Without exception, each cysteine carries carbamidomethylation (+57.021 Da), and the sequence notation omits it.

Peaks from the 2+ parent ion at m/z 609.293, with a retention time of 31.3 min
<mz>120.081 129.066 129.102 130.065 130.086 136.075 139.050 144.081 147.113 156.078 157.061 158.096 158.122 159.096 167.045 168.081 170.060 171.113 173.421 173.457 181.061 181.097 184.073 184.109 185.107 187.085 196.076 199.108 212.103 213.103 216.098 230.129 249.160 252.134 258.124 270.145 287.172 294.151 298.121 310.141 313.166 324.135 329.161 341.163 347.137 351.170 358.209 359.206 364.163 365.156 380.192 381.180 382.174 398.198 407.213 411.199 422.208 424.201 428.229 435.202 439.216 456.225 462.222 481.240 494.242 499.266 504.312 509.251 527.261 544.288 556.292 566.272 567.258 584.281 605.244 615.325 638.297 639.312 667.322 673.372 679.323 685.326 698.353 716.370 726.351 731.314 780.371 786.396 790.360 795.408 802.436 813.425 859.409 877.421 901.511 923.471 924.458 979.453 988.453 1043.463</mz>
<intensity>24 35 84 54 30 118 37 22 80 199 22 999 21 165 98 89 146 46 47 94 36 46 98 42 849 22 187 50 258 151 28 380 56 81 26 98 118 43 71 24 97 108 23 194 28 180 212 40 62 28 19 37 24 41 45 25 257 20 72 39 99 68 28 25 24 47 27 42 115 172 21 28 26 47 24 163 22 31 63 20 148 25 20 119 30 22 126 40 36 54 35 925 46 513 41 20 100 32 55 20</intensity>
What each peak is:
147.113: y1
294.151: y2
351.170: y3
422.208: y4
679.323: y6
780.371: y7
877.421: y8
439.216: y8^2
213.103: b1
341.163: b2
129.102: y1-H2O
130.086: y1-NH3
287.172: y3-CH4SO
358.209: y4-CH4SO
544.288: y5-CH4SO
615.325: y6-CH4SO
716.370: y7-CH4SO
382.174: y7-NH3^2
813.425: y8-CH4SO
859.409: y8-H2O
988.453: y9-NH3
494.242: y9-H2O^2
324.135: b2-NH3
185.107: a1
313.166: a2
252.134: internal PTA-H2O
270.145: internal PTA
329.161: internal AWA
456.225: internal PTAW
527.261: internal PTAWA
584.281: internal PTAWAG
Leading candidate: (+26.02)-WQPTAWAGM(+15.99)K
Match confidence: likely, 80%
Next best: other - long shot, 20%
Measured neutral mass: 1216.571 Da

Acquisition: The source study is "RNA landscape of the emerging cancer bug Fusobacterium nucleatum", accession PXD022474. This one is from Fusobacterium nucleatum subsp. nucleatum ATCC 23726. Peptides were generated by digestion with trypsin. Acquired on Orbitrap Fusion with HCD.